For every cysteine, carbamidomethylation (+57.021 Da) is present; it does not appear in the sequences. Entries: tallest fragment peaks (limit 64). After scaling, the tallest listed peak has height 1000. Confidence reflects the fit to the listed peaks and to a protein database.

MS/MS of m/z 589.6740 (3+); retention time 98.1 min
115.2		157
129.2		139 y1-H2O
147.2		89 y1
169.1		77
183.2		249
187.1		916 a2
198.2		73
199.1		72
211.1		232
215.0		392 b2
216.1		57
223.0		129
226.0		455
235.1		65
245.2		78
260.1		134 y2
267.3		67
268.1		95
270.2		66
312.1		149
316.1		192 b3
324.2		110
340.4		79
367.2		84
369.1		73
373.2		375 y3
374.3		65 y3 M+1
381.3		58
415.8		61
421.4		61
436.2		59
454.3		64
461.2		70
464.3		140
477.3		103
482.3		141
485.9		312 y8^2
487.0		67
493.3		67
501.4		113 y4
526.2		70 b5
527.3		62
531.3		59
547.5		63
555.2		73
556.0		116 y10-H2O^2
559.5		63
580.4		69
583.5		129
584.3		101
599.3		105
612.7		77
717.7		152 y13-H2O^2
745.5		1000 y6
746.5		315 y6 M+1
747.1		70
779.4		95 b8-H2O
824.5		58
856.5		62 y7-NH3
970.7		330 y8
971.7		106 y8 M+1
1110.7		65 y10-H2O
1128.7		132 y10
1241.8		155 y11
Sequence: DVTPLLGTPQPFQILK
Probability: 99%
Could also be: none found
PTMs: none
Precursor mass error: +1.3 ppm
Share of listed intensity explained: 56%
Protein: 30S ribosomal protein S1 (rpsA, A0A1S1P200)
Order not fixed by the main ion series: D1-V2, P4-L5, G7-T8, P9-Q10, P11-F12

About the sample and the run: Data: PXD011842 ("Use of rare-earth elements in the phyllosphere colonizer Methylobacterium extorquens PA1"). This sample is of Methylorubrum extorquens PA1 origin. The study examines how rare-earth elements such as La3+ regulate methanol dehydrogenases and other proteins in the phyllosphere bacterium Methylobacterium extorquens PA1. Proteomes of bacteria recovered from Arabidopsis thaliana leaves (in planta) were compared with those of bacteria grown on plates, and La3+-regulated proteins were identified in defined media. The sample was digested using trypsin. Data were collected with HCD fragmentation on Orbitrap Fusion. MS2 resolution: low (0.5 m/z tolerance).